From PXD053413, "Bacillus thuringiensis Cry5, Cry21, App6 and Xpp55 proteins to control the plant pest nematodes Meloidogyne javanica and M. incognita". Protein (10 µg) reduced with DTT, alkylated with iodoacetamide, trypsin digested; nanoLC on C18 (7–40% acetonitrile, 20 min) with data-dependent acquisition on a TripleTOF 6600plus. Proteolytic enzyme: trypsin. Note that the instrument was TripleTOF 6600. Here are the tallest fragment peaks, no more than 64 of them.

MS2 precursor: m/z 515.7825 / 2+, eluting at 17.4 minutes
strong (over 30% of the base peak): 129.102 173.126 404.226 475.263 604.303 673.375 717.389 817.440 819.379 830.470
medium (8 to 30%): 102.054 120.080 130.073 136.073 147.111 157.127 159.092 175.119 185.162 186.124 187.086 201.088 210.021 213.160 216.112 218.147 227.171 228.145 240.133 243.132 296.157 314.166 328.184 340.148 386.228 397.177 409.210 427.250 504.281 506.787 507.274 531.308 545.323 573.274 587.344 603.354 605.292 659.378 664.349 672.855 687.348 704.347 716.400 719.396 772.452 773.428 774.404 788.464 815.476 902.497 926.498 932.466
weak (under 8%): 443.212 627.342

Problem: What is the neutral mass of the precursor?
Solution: Using (m/z − 1.00728) × 2, the mass is 1029.550 Da.

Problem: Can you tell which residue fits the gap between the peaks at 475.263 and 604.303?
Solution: The peaks are 129.040 apart, matching glutamate (E) with residue mass 129.043.

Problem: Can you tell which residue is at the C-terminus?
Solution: The residue is arginine (R).

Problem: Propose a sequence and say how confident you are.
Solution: EALLEAGATR
ID confidence: 99%

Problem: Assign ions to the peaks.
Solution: 604.303 [y6], 717.389 [y7], 475.263 [y5], 830.470 [y8], 404.226 [y4], 201.088 [b2], 314.166 [b3], 507.274 [precursor-NH3 2+], 296.157 [b3-H2O], 175.119 [y1], 102.054 [a1], 427.250 [b4], 627.342 [b6]

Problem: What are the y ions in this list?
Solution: y1, y4, y5, y6, y7 and y8.